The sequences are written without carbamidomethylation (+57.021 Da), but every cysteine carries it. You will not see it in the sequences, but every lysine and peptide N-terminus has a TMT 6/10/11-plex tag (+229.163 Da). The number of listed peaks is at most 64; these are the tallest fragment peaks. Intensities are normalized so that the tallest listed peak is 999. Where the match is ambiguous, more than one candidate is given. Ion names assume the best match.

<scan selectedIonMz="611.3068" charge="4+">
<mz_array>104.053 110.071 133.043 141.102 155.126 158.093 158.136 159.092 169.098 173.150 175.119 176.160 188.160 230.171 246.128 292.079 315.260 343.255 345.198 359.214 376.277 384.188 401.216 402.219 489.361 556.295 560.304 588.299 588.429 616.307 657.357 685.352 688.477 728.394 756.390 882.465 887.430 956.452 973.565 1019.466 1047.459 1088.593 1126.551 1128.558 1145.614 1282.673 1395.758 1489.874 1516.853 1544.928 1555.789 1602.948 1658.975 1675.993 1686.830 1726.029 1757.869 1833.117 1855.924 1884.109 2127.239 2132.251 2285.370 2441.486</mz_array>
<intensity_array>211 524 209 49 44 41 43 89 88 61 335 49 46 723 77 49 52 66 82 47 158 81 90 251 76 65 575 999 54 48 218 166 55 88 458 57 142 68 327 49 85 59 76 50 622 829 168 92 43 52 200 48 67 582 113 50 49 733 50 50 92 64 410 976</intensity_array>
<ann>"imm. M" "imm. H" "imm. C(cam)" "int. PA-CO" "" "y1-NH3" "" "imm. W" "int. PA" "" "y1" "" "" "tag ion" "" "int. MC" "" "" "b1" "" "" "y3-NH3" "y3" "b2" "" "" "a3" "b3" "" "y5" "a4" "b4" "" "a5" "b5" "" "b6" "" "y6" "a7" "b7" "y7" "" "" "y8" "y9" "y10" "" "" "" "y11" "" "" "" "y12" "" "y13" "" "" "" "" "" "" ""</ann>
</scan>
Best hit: DGWPAMCIHGDKSQPER
Estimated probability: 99%
Molecular formula: C99[13C]8H166N28[15N]2O31S2; Monoisotopic mass: 2441.1986 Da; Precursor error: -0.2 ppm; Bond coverage: 14 of 16; Protein match: Probable ATP-dependent RNA helicase DDX17 (DDX17, Q92841); Measured neutral mass: 2441.198 Da; Residues whose order the peaks leave open: S13-Q14, P15-E16

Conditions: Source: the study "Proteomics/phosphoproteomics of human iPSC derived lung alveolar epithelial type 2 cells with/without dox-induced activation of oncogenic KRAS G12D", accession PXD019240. Species sampled: Homo sapiens. Sample details: strain: iPSC line with NKX2-1 GFP and SFTPC tdTomato reporters; material: iPSC-derived alveolar epithelial type 2 cells; genotype: doxycycline-inducible KRAS G12D in AAVS1; extract: whole proteome; tmt mix: doxycycline vs vehicle. The protein sample was treated with trypsin for digestion. Recorded on Q Exactive HF-X. Fragment m/z values are singly charged equivalents where a charge could be assigned, and as recorded otherwise.